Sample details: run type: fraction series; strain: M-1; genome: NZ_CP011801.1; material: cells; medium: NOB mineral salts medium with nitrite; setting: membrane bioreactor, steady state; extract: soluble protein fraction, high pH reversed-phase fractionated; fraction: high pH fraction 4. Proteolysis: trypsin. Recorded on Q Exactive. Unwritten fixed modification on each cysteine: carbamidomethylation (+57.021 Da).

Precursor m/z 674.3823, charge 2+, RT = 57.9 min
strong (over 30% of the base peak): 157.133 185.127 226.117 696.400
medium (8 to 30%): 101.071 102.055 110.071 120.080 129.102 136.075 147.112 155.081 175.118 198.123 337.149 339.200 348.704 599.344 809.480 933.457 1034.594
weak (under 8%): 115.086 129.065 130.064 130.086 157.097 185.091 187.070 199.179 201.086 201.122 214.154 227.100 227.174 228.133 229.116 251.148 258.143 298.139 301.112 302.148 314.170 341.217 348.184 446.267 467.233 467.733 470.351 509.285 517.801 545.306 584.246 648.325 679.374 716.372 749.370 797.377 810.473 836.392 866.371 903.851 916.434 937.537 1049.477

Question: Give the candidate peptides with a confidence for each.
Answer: LAEPQLPPEVVR (99%)

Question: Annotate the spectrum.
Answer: 101.071: immonium Q, 102.055: immonium E, 157.133: a2, 175.118: y1, 185.127: b2, 198.123: PQ-CO internal, 201.086: AE internal, 201.122: EV-CO internal, 226.117: PQ internal, 227.100: EP internal, 229.116: EV internal, 298.139: AEP internal, 314.170: b3, 339.200: PQL internal, 348.704: y6²⁺, 509.285: y9-NH3²⁺, 517.801: y9²⁺, 599.344: y5, 679.374: y6-NH3, 696.400: y6, 809.480: y7, 937.537: y8, 1034.594: y9

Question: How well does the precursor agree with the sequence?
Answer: m/z calculated: 674.3852. Resulting error: -4.3 ppm.

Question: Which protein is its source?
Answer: Multidrug efflux system protein (NITMOv2_0025, A0A0K2G6J6), residues 114 to 125.

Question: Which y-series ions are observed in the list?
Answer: y1, y5, y6, y7, y8 and y9.